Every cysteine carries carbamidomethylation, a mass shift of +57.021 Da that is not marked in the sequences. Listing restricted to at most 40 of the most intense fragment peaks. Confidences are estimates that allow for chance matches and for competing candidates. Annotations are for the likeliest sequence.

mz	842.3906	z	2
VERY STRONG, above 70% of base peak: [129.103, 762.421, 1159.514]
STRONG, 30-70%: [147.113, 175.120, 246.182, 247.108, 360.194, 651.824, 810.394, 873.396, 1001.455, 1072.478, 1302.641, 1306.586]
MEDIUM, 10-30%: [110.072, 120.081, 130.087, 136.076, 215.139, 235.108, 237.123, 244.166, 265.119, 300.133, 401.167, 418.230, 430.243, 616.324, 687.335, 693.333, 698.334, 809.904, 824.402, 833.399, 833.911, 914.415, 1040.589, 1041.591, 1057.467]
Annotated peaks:
147.113  y1
246.182  y2
418.230  y4
687.335  y7
873.396  y9
1302.641  y13
651.824  y13^2
235.108  b2
129.103  y1-H2O
130.087  y1-NH3
810.394  precursor-CH4SO^2
430.243  internal PGFK
120.081  imm. F
First choice: FSM[+15.9949]PGFKGEGPDGDVK
Assignment confidence: fairly confident, 90%
Modified residues: oxidation on M3
Formula: C74H110N18O25S
Calculated mass: 1682.7610 Da
Explained intensity: 38%
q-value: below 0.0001
Protein: Neuroblast differentiation-associated protein AHNAK (AHNAK, Q09666)
Protein positions: 2646-2661
Neutral mass: 1682.767 Da
Residues the ladder does not order: F1-S2, P4-K7, G8-E9, G10-D12, G13-D14

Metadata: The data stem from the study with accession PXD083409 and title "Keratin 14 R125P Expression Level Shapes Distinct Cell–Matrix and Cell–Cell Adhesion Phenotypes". The sample originates from Homo sapiens. The sample: material: integrin adhesion complexes from keratinocytes; time: 72 h culture; extract: DTBP-crosslinked integrin adhesion complex isolation, in-gel trypsin digestion. Proteolysis was carried out with trypsin. Tandem mass spectra were obtained on Q Exactive HF.